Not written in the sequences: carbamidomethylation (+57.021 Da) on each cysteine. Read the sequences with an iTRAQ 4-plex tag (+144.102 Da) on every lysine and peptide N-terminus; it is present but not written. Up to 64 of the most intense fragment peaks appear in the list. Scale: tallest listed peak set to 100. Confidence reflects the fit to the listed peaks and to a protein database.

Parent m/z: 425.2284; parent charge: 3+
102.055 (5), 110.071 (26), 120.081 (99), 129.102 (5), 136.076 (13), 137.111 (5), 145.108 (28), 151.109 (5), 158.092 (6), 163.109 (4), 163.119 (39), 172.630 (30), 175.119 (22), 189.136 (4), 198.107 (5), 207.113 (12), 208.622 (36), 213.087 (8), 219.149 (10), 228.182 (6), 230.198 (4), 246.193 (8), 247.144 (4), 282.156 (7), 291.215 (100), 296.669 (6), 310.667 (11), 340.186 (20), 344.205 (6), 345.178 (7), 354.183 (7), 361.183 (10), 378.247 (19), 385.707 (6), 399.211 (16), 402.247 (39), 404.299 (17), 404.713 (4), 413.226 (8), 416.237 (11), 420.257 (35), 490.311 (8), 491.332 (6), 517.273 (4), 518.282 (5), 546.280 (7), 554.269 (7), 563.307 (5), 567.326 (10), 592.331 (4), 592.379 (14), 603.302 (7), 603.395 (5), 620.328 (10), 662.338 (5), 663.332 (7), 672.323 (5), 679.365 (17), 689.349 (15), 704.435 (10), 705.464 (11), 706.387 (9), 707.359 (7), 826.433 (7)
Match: RDFGSFEK
Confidence: 99%
Modified residues: only the fixed ones; Cleavages seen: 7 of 7; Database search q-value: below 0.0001; Organism: Mus musculus; Neutral mass: 1272.663 Da
Peak identities:
291.215 y1
120.081 imm. F
402.247 y2-H2O
208.622 b2 2+
420.257 y2
145.108 cleaved tag
679.365 a5
399.211 b2-NH3
689.349 b5-H2O
310.667 b4 2+
416.237 b2
567.326 y3
620.328 b4
282.156 b3 2+
354.183 b5 2+
345.178 b5-H2O 2+
707.359 b5
546.280 b3-NH3
603.302 b4-NH3
151.109 b1 2+
102.055 imm. E
563.307 b3
592.331 a4

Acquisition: Sample: Mus musculus. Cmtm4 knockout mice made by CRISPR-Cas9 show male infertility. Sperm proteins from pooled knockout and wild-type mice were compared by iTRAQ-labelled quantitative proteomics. Conditions of this sample: material: sperm; itraq mix: Cmtm4 knockout and wild type. The proteins underwent trypsin digestion. Tandem mass spectra were obtained on Q Exactive.